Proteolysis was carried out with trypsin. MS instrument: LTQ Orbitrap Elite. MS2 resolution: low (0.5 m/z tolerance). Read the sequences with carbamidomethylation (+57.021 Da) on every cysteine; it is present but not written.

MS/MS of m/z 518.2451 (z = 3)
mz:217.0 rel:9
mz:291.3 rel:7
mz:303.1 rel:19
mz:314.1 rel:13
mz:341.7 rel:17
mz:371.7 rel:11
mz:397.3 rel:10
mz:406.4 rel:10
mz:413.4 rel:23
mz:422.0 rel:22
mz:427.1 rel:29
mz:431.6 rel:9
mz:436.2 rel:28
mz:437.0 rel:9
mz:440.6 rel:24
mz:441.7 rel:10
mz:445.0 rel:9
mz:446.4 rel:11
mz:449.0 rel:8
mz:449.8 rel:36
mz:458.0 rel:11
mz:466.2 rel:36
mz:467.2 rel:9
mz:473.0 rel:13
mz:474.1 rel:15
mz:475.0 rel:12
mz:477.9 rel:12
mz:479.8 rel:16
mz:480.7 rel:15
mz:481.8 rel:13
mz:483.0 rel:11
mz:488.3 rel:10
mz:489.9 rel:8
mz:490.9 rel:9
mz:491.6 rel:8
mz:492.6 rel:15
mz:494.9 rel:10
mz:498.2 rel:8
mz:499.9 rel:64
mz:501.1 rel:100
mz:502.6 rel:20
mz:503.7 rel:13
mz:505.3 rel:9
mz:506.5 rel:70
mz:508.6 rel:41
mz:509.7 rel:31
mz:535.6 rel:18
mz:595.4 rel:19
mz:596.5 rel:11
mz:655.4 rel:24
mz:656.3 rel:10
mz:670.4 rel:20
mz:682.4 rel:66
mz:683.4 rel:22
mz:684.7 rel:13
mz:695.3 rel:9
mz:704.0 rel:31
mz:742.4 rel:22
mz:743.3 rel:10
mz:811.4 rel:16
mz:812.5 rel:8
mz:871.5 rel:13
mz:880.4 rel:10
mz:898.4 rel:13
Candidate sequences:
1. SKEYFSESEYGVK | 99%
Theoretical neutral mass: 1551.7093 Da
Share of listed intensity explained: 36%
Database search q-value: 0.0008
Precursor neutral mass: 1551.713 Da
Order not shown by the fragments: S1-F5, G11-V12
Explained peaks: y3 (303.1), y6(2+) (341.7), b6(2+) (371.7), y7(2+) (406.4), b7(2+) (436.2), y8(2+) (449.8), y4 (466.2), y4 M+1 (467.2), b8(2+) (479.8), y5 (595.4), b5 (655.4), b5 M+1 (656.3), y6 (682.4), y6 M+1 (683.4), b12(2+) (704.0), b6 (742.4), b6 M+1 (743.3), y7 (811.4), y7 M+1 (812.5), b7 (871.5), y8 (898.4)